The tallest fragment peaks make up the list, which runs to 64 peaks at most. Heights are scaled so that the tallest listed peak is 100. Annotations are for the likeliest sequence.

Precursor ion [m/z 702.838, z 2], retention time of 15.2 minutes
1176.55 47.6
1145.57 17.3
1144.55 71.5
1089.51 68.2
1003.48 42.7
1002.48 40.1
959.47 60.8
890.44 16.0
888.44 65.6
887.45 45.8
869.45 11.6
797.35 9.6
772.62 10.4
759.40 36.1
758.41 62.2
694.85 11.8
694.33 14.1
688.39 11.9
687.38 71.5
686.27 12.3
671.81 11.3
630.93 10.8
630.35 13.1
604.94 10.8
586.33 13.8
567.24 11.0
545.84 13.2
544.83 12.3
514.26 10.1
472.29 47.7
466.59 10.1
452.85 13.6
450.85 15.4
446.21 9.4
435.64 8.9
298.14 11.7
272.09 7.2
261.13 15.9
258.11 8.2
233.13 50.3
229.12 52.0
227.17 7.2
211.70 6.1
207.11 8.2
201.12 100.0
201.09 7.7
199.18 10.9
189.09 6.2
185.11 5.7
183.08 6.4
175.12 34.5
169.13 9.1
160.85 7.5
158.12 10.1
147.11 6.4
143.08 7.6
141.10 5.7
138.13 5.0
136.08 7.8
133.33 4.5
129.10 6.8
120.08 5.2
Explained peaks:
y1 +R	175.12
y4 +PIS	472.29
y5 +N	586.33
y6 +T	687.38
y7 +A	758.41
y8 +E	887.45
y9 +D	1002.48
y10 +S	1089.51
y11 +S	1176.55
b2 +N[+0.9840]L	229.12
y8-H2O	869.45
b3-H2O	298.14
a2	201.12
p-NH3++	694.33
internal-EA-H2O	183.08
internal-EA	201.09
y9 M+1	1003.48
Potential peptides:
1) N[+0.9840]LSSDEATNPISR 0.99
Modified residues: deamidation on N1
Formula: C56H93N17O25
Calculated monoisotopic mass: 1403.6529 Da
Explained intensity: 50%
Probable second peptide in the scan: M[+15.9949]LGQAEEVVQER, charge 2, m/z 702.84; its peaks: b2 261.13, b4 446.21, y7 888.44, y8 959.47, y10 1144.55

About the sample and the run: Sample from Homo sapiens. Conditions of this sample: run type: fraction series; strain: HEK293; material: cells; fraction: 07. Cleavage enzyme: trypsin. Fragmentation was done with HCD.